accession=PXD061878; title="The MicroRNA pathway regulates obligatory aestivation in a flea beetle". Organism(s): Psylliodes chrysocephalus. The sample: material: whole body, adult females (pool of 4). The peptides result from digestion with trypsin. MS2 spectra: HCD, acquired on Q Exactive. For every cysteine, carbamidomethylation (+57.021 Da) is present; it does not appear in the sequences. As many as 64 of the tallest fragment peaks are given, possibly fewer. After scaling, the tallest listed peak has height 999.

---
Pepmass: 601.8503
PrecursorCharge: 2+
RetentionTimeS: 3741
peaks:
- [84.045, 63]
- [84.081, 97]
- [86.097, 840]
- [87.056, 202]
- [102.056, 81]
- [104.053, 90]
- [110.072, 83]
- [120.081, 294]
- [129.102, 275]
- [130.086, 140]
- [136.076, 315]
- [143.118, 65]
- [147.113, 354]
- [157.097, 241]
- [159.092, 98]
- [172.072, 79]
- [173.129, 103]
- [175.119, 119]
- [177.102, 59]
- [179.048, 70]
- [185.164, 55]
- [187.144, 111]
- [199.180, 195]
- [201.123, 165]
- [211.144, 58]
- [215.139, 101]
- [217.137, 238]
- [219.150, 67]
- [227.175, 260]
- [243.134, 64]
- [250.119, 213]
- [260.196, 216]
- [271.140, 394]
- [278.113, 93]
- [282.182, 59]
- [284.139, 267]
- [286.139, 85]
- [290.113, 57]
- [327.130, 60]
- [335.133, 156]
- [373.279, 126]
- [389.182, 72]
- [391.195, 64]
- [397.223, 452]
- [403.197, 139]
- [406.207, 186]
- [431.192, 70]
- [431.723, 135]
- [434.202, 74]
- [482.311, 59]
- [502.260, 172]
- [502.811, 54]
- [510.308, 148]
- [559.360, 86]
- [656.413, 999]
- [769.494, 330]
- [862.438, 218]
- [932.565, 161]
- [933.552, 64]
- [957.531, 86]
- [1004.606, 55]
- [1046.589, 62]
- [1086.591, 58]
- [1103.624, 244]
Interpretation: VGNYLPWIIK
Estimated probability: 99%
Modified residues: none
Chemical formula: C60H91N13O13
Precursor mass error: +0.1 ppm
Bond coverage: 9 of 9
From protein: Phenoloxidase-activating factor 2 (PSYICH_LOCUS4323, A0A9P0CNX7)
Protein positions: 380-389
Neutral mass: 1201.686 Da
Residues the ladder does not order: none
Peak identities:
147.11	y1
260.20	y2
373.28	y3
559.36	y4
656.41	y5
769.49	y6
932.57	y7
1103.62	y9
157.10	b2
271.14	b3
434.20	b4
130.09	y1-NH3
1086.59	y9-NH3
129.10	a2
406.21	a4
172.07	internal GN
199.18	internal II-CO
211.14	internal LP
227.18	internal II
250.12	internal NY-CO
278.11	internal NY
284.14	internal PW
335.13	internal GNY
391.20	internal NYL
397.22	internal LPW
510.31	internal LPWI
84.08	imm. K-NH3
86.10	imm. L/I
87.06	imm. N
136.08	imm. Y
159.09	imm. W